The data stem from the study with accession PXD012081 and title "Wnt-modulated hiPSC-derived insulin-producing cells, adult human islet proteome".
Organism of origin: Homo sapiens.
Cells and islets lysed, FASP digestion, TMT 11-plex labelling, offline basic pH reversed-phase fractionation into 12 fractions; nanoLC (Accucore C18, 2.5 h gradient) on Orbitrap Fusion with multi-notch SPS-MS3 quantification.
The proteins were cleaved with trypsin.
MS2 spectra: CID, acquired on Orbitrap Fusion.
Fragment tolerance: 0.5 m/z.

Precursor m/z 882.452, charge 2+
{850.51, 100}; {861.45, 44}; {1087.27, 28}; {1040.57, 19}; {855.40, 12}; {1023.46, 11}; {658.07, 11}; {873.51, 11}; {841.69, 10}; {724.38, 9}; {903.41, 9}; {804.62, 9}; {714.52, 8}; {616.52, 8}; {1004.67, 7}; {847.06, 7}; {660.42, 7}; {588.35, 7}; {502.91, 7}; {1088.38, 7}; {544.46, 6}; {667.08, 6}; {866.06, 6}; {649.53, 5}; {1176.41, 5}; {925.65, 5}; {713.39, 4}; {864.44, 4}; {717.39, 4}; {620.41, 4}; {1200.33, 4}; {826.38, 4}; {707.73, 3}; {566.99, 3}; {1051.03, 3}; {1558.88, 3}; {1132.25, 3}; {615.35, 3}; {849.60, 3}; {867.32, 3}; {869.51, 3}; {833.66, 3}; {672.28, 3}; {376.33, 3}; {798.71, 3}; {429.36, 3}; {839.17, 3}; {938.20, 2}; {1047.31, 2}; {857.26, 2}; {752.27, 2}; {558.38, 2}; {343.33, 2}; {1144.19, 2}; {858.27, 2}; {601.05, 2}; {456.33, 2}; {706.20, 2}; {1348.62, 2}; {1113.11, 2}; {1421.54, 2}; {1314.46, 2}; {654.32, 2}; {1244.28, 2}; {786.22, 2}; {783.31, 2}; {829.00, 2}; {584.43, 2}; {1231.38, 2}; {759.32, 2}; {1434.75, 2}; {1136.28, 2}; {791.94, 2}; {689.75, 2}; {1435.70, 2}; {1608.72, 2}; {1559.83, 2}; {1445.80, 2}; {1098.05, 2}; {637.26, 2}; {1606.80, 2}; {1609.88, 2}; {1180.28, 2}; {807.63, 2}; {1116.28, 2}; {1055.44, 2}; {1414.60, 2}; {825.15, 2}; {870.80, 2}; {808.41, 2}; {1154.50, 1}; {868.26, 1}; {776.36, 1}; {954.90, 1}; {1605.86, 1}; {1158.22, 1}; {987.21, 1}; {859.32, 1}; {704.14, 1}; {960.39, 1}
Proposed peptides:
1) (+229.16)-LLQEIVDQC(+57.02)M(+15.99)NR: 0.90
Calculated mass: 1762.8909 Da; Bonds covered: 6 of 11; Organism: Homo sapiens
Annotated peaks: {"b1": 343.33, "b2": 456.33, "y5-H2O": 706.20, "b4": 713.39, "y5": 724.38, "b5": 826.38, "y6": 839.17, "prec-H2O++": 873.51, "b6": 925.65, "b7-NH3": 1023.46, "b7": 1040.57}